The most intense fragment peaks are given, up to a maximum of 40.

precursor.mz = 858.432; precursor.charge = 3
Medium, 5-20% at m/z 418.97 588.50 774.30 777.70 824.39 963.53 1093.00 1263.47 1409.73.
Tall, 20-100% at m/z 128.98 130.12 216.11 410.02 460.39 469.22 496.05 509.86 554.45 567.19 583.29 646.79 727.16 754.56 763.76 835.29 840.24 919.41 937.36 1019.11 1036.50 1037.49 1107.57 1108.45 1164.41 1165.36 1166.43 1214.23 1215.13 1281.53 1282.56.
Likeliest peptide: REIPAPTATVASSKPSMSEDELEK
Estimated probability: 90%
Modified residues: none; Share of listed intensity explained: 47%; Cleavages seen: 9 of 23; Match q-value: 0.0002; Measured neutral mass: 2572.274 Da
Peak labels: 128.98 a1 or y1-H2O, 418.97 b8 2+, 460.39 b9-H2O 2+ or y12 3+, 469.22 b9 2+, 554.45 b11 2+, 567.19 b5, 646.79 y11 2+, 919.41 b9-H2O, 937.36 b9, 1036.50 b10, 1093.00 b21 2+, 1107.57 b11, 1108.45 b11 isotope, 1164.41 y10, 1214.23 b23 2+, 1281.53 b13, 1409.73 b14

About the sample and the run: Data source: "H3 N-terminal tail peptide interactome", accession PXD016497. Sample origin: Xenopus laevis. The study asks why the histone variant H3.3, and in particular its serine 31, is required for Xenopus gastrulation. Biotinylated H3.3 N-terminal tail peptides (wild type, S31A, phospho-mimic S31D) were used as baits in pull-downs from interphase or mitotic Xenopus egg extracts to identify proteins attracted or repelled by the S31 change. The sample: material: egg extract; extract: biotinylated H3.3 N-terminal tail peptide pull-down, streptavidin beads. Proteolysis: trypsin. Tandem mass spectra were obtained on Orbitrap Fusion by means of HCD fragmentation. Fragment m/z values are accurate only to about 0.5.